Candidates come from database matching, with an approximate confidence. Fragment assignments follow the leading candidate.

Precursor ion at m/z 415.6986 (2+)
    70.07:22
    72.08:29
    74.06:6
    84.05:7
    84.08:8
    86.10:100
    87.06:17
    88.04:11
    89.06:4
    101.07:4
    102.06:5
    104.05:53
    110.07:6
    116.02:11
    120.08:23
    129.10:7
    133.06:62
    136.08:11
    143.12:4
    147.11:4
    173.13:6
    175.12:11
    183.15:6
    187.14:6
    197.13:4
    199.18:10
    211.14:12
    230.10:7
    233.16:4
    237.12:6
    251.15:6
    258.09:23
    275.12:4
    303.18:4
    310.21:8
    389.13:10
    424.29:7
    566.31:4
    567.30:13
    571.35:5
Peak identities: 133.06 (y(1)) | 211.14 (b(2)) | 310.21 (b(3)) | 567.30 (b(5)) | 183.15 (a(2)) | 197.13 (internal-PV) | 230.10 (internal-PC[Carbamidomethyl]-28) | 258.09 (internal-PC[Carbamidomethyl]) | 389.13 (internal-PC[Carbamidomethyl]M) | 70.07 (Imm-P) | 72.08 (Imm-V) | 86.10 (Imm-L/I) | 87.06 (Imm-N) | 104.05 (Imm-M)
Top hit: LPVPC[Carbamidomethyl]MN 80%
Neutral mass: 829.383 Da

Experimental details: The sample was prepared from Giardia lamblia ATCC 50803. Digested with trypsin. MS2 spectra: HCD, acquired on Q Exactive Plus.